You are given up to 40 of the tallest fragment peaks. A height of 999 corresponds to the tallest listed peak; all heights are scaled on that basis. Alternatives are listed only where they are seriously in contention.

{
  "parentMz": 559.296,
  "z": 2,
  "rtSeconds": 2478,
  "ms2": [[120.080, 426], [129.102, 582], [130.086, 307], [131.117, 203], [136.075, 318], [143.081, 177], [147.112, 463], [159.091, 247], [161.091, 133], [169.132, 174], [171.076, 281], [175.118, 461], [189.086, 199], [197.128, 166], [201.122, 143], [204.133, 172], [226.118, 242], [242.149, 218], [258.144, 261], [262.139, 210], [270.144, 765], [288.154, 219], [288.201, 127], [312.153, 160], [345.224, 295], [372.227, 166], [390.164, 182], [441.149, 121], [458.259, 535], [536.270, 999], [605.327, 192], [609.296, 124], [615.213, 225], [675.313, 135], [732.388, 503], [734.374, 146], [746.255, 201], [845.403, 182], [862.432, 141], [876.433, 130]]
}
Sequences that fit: {"AAIQEFPVDK": "confident"}
Modifications: none
Molecular formula: C51H80N12O16
Monoisotopic mass: 1116.5815 Da
Matched intensity: 32%
Backbone bonds with an ion: 7 of 9
Stretches of unproven order: P7-V8
Peak annotations: 147.11 y1, 262.14 y2, 458.26 y4, 605.33 y5, 734.37 y6, 862.43 y7, 143.08 b2, 129.10 y1-H2O, 130.09 y1-NH3, 845.40 y7-NH3, 312.15 internal PVD, 120.08 F immonium

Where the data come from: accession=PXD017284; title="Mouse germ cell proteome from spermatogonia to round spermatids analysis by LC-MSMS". Species sampled: Mus musculus. enzyme=trypsin. The measurements used Q Exactive HF as the mass spectrometer and HCD for fragmentation.